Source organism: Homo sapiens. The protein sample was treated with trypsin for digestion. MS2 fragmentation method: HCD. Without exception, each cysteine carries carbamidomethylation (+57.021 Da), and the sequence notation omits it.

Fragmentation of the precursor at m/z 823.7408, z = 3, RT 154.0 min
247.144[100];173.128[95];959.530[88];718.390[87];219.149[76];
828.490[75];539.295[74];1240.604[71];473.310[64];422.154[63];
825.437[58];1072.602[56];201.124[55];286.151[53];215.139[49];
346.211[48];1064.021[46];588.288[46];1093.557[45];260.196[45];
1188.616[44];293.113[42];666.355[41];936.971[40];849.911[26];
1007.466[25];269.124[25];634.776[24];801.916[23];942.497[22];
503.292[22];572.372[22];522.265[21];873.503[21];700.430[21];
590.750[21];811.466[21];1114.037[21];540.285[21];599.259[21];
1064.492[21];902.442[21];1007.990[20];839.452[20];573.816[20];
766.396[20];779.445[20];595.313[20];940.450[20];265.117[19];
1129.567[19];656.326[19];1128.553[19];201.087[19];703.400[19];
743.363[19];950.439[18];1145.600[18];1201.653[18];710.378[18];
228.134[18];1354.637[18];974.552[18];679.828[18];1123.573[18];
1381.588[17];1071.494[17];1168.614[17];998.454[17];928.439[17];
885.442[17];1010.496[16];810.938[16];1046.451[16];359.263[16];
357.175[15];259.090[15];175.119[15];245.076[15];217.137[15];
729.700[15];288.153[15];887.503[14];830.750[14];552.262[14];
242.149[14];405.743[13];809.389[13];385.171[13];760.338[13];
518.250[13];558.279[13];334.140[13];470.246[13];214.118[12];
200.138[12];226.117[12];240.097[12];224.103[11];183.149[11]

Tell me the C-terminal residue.
K, lysine.

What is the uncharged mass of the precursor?
The value is 2468.201 Da, the product of (m/z − 1.00728) and 3.

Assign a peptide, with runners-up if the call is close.
[Carbamyl]-KNPGVGNGDDEAAELMQQVNVLK (high, 99%)

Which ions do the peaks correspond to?
260.196 y2 | 359.263 y3 | 473.310 y4 | 572.372 y5 | 700.430 y6 | 828.490 y7 | 959.530 y8 | 1072.602 y9 | 1201.653 y10 | 286.151 b2 | 539.295 b5 | 599.259 b12^2+ | 634.776 b13^2+ | 811.466 y7-NH3 | 942.497 y8-NH3 | 928.439 y17-H2O^2+ | 269.124 b2-NH3 | 522.265 b5-NH3 | 590.750 b12-NH3^2+ | 214.118 internal-GVG